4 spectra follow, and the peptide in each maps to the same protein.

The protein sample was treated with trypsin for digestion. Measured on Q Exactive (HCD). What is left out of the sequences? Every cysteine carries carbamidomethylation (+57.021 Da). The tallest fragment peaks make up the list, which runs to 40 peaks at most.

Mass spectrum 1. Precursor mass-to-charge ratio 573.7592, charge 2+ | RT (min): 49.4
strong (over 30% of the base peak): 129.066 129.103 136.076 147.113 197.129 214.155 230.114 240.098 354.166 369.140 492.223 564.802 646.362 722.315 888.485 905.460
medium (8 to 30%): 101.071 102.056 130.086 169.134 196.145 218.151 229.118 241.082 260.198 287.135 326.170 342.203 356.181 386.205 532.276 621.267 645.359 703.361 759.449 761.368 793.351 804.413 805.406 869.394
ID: (pyro)-QELATEGCQK
Confidence in the match: 99%
Alternative assignments: none found
Marked peaks: {"imm. Q": 101.071, "imm. E": 102.056, "y1-H2O": 129.103, "y1-NH3": 130.086, "y1": 147.113, "b2": 241.082, "a3": 326.170, "b3": 354.166, "y4": 492.223, "y5": 621.267, "y6": 722.315, "y7": 793.351}

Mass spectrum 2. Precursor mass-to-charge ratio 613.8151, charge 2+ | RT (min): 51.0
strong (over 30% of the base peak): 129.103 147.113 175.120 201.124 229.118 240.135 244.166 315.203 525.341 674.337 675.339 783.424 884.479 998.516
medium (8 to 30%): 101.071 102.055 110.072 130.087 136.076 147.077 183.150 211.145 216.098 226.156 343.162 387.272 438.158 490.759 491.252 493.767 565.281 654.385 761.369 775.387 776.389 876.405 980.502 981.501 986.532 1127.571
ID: VENTEEPIAPK
Confidence in the match: 99%
Alternative assignments: none found
Marked peaks: {"imm. E": 102.055, "y1-H2O": 129.103, "y1-NH3": 130.087, "y1": 147.113, "internal PI-CO": 183.150, "a2": 201.124, "internal PI": 211.145, "internal NT": 216.098, "y2-H2O": 226.156, "b2": 229.118, "y2": 244.166, "y3": 315.203, "b3": 343.162, "y9-H2O 2+": 490.759, "y9-NH3 2+": 491.252, "y5": 525.341, "y6": 654.385, "y7": 783.424, "y8": 884.479, "y9-H2O": 980.502, "y9": 998.516, "y10": 1127.571}

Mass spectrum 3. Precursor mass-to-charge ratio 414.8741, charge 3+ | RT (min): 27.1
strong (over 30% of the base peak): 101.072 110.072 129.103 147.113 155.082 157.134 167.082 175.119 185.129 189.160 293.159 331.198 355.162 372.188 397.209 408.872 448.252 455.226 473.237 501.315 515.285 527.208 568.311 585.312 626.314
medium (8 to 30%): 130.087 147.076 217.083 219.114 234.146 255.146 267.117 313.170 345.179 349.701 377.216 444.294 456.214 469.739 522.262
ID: QASEELHATTR
Confidence in the match: 99%
Alternative assignments: none found
Marked peaks: {"a1": 101.072, "imm. H": 110.072, "y1": 175.119, "y5 2+": 293.159, "y6 2+": 349.701, "y10 3+": 372.188, "y3": 377.216, "parent-H2O 3+": 408.872, "y4": 448.252, "y8-H2O 2+": 469.739, "y9 2+": 522.262, "b5-H2O": 527.208, "y5": 585.312}

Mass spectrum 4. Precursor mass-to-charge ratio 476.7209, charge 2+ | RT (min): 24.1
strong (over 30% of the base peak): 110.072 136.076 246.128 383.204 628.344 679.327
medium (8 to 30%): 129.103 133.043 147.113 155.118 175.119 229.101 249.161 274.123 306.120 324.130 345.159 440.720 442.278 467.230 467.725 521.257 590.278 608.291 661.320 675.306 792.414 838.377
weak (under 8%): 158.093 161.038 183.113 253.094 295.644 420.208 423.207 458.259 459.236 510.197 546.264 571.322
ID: CLASTGSEK
Confidence in the match: 90%
Alternative assignments: none found
Marked peaks: {"y1-H2O": 129.103, "a1": 133.043, "y1": 147.113, "a2": 246.128, "b2": 274.123, "y6-H2O 2+": 295.644, "b3": 345.159, "y4": 420.208, "y5": 521.257, "y6-H2O": 590.278, "y6": 608.291, "y7-H2O": 661.320, "y7": 679.327, "y8": 792.414}

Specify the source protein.
Marker of proliferation Ki-67 (MKI67, A0A8V0XI12, Gallus gallus).